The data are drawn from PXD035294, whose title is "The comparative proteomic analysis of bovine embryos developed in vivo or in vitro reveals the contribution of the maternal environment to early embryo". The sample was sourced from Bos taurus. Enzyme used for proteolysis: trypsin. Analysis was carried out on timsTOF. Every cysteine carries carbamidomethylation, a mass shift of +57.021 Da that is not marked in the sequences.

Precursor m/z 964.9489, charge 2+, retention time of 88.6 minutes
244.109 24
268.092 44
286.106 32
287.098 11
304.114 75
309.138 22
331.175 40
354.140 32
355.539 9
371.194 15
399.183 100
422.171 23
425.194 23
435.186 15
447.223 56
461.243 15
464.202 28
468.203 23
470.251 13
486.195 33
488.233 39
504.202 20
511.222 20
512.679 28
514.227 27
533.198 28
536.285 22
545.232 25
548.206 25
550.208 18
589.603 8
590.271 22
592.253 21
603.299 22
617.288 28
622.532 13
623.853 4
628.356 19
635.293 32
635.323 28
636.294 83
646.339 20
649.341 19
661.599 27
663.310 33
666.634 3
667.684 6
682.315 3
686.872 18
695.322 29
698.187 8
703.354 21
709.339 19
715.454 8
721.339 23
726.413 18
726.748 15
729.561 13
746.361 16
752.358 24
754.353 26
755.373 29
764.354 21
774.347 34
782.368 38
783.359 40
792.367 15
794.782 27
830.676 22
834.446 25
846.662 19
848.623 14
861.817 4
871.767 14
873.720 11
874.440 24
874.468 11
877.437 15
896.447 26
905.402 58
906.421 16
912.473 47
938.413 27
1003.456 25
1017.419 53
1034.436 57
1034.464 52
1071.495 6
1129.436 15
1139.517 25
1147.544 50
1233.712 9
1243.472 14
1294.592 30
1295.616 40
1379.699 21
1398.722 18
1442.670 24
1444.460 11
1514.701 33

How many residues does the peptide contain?
Residues: 16.

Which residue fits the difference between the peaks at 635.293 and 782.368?
The residue matching the gap of 147.075 is phenylalanine (F), residue mass 147.068.

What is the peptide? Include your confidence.
#1 DTSLAFFIENQLQDCK	secure

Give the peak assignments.
286.106 is b3-H2O, 304.114 is b3, 399.183 is b4-H2O, 422.171 is y3, 488.233 is b5, 533.198 is y4-NH3, 617.288 is b6-H2O, 635.293 is b6, 663.310 is y5, 721.339 is y11++, 764.354 is b7-H2O, 774.347 is y6-NH3, 782.368 is b7, 877.437 is b8-H2O, 905.402 is y7, 1017.419 is y8-NH3, 1034.464 is y8, 1147.544 is y9, 1294.592 is y10, 1379.699 is b12

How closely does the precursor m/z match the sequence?
The m/z calculates to 964.9566, so the error is -7.9 ppm.